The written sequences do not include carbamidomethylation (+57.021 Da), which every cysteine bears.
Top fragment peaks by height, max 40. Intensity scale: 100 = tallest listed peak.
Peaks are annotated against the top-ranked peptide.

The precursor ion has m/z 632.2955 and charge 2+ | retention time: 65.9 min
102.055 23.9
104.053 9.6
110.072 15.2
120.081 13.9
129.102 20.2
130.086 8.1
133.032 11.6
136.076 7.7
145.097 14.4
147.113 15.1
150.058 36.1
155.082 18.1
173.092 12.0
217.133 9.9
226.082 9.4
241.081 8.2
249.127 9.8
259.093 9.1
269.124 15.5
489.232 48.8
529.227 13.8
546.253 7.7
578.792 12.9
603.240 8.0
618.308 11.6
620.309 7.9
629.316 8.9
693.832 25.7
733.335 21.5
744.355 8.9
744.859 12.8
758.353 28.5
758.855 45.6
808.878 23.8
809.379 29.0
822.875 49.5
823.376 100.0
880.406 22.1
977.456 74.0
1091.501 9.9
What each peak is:
- 147.113: y1 +K
- 618.308: y5
- 733.335: y6 +D
- 880.406: y7 +F
- 977.456: y8 +P
- 489.232: y8++
- 1091.501: y9 +N
- 546.253: y9++
- 173.092: b2 +AT
- 129.102: y1-H2O
- 130.086: y1-NH3
- 155.082: b2-H2O
- 269.124: b3-H2O
- 145.097: a2
- 603.240: internal PFDQD
- 102.055: imm. E
- 120.081: imm. F
Candidates:
* ATNPFDQDVEK, very high, 99%
Molecular formula: C54H82N14O21
Monoisotopic mass: 1262.5779 Da
Precursor mass error: -1.1 ppm
Intensity explained: 41%
Cleavages seen: 6 of 10
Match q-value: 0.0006
Protein: Signal transducing adapter molecule 1 (STAM, Q92783)
Peptide ends: one end was not made by the enzyme
Order taken from the database: A1-T2, Q7-E10

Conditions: Sampled organism(s): Homo sapiens. Conditions of this sample: material: brain; extract: sarkosyl-insoluble fraction; method: label-free LC-MS/MS, Q Exactive Plus. Protein digestion was performed with trypsin. Fragmentation = HCD.